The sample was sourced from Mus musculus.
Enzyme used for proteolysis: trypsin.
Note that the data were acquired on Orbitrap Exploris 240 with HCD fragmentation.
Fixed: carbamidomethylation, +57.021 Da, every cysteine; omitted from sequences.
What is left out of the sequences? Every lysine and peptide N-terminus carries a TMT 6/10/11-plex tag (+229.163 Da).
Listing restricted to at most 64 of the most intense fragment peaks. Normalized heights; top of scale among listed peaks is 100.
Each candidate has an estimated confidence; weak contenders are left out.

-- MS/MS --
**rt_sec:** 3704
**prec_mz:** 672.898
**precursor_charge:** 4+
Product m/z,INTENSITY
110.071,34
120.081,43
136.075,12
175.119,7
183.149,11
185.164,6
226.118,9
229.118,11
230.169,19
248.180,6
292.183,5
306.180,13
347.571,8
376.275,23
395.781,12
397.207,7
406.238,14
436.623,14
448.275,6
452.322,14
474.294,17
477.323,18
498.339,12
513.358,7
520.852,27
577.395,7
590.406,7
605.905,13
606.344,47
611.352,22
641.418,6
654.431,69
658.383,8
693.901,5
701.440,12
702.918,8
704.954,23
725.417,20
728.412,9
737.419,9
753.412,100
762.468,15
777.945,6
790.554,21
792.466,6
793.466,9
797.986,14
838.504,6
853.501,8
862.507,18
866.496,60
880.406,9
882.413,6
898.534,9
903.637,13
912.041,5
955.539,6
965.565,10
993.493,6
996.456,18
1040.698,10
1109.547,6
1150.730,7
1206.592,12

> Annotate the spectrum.
376.275: y1, 790.554: y3, 395.781: y3^2, 903.637: y4, 452.322: y4^2, 1040.698: y5, 520.852: y5^2, 347.571: y5^3, 577.395: y6^2, 605.905: y7^2, 654.431: y8^2, 436.623: y8^3, 704.954: y9^2, 762.468: y10^2, 797.986: y11^2, 862.507: y12^2, 912.041: y13^2, 448.275: b2, 606.344: b4, 753.412: b5, 866.496: b6, 965.565: b7, 853.501: y12-H2O^2, 725.417: a5, 838.504: a6, 229.118: VE internal, 110.071: immonium H, 120.081: immonium F, 230.169: tag ion

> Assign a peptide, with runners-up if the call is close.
{"AFTGFIVEADTPGIHIGKK": "secure, 99%"}